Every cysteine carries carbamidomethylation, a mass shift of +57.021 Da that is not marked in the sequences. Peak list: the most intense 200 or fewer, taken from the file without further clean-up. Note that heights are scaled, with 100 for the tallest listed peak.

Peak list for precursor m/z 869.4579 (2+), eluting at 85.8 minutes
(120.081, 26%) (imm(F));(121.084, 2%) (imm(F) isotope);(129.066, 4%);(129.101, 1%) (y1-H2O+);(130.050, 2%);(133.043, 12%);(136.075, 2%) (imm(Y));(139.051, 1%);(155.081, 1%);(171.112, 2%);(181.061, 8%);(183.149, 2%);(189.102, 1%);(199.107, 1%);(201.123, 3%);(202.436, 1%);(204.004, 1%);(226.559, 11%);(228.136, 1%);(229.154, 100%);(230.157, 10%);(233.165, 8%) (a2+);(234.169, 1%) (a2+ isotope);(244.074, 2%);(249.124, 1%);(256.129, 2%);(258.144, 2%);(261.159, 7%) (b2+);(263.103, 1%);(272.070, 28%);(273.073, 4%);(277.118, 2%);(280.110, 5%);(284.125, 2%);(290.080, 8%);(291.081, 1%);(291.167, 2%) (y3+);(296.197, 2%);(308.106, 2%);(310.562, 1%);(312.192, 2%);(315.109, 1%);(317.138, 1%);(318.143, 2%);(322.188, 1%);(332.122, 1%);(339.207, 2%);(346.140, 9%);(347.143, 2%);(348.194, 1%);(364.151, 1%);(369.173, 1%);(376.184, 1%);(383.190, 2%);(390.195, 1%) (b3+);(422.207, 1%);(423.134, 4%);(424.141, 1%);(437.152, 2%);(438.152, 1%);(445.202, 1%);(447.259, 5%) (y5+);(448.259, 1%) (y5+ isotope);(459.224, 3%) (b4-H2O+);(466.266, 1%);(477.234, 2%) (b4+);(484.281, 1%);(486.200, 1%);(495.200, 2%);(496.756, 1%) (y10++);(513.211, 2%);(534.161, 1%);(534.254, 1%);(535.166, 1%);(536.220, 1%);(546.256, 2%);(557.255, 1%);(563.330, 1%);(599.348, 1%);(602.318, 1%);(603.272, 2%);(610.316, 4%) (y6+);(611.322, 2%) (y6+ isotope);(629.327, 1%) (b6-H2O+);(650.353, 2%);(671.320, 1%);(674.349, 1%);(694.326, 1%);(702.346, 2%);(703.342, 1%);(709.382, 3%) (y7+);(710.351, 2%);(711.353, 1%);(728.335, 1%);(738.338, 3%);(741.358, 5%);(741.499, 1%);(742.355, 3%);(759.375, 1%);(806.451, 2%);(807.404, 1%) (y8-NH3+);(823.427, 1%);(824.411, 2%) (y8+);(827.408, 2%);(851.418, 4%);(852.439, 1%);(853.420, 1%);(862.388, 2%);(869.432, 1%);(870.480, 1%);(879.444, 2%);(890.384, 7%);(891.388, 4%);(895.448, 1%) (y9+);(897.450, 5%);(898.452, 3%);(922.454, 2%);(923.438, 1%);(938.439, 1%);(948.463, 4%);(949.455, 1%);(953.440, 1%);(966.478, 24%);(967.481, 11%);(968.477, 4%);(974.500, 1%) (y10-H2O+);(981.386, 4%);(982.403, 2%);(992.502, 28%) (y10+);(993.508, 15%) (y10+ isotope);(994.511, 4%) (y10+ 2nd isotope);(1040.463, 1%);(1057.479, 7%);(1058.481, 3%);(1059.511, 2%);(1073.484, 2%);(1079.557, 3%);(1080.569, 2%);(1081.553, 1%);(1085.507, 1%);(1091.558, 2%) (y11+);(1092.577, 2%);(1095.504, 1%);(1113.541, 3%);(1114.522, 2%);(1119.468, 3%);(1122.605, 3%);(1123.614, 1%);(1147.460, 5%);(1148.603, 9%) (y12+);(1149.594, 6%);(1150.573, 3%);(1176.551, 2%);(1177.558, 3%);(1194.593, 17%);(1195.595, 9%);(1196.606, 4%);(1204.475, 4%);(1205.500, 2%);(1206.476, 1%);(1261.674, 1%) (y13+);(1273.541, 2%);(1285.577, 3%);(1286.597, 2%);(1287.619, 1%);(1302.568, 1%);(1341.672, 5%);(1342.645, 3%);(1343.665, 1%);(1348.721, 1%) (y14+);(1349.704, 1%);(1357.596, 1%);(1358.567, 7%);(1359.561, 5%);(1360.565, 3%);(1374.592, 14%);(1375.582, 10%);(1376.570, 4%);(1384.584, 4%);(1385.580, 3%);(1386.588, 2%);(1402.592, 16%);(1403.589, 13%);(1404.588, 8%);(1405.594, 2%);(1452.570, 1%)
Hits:
* LFESLGVPADVYGVGSK (99%)
Modifications: none
Error: +1.6 ppm
Bonds covered: 12 of 16
Taxon: Fervidobacterium changbaicum
Observed mass: 1736.901 Da
Stretches of unproven order: L1-F2, G13-V14, G15-K17

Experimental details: Sample from Fervidobacterium changbaicum. Recorded for this sample: strain: CBS-1; genome: CP026721. For digestion, trypsin was used. Recorded on Orbitrap Exploris 480.